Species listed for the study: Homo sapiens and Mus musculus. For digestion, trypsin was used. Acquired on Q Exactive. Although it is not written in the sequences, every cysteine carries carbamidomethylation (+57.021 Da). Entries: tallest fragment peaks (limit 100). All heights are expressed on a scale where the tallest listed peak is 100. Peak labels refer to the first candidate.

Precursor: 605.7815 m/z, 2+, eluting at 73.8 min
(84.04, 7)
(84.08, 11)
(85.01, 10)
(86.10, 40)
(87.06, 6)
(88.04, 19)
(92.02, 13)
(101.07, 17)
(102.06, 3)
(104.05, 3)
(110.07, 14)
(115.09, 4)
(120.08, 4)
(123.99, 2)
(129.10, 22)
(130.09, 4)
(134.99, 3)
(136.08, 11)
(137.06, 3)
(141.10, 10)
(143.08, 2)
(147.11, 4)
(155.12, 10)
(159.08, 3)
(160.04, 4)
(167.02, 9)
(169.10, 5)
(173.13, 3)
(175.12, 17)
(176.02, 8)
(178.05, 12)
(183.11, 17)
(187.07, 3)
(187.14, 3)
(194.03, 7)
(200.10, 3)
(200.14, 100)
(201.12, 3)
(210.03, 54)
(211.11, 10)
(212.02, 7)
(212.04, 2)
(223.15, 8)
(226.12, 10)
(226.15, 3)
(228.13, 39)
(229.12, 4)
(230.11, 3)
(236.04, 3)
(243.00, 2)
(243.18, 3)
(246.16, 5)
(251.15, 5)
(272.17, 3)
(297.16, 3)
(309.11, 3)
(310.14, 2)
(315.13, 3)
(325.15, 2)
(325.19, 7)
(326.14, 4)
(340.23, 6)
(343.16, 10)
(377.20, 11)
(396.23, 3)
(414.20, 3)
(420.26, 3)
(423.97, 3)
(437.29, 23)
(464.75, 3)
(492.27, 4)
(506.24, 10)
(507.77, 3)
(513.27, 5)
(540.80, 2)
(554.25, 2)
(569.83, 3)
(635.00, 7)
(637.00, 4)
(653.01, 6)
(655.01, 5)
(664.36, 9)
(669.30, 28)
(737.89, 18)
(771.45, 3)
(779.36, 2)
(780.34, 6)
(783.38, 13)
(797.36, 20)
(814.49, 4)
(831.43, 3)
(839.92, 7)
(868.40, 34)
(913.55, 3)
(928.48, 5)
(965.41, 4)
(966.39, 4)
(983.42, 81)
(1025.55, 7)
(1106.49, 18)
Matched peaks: y1 (175.12); y2 (246.16); y3 (377.20); y4 (506.24); y5 (669.30); y6 (797.36); y7 (868.40); y8 (983.42); b2 (228.13); b3 (343.16); b4 (414.20); b8 (965.41); y6-NH3 (780.34); y8-NH3 (966.39); b2-NH3 (211.11); b3-H2O (325.15); b3-NH3 (326.14); a1 (87.06); a2 (200.14); int(DA-CO) (159.08); int(DA) (187.07); int(AQ) (200.10); int(LD-CO) (201.12); int(LD) (229.12); int(DAQ) (315.13); E-H2O immonium (84.04); L/I immonium (86.10); D immonium (88.04); Q immonium (101.07); E immonium (102.06); M immonium (104.05); Y immonium (136.08)
Hits: {"NLDAQYEMAR": "99%"}
Modifications: none; Chemical formula: C50H79N15O18S; Calculated monoisotopic mass: 1209.5448 Da; Precursor error: +3.0 ppm; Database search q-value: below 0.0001; Residues whose order the peaks leave open: N1-L2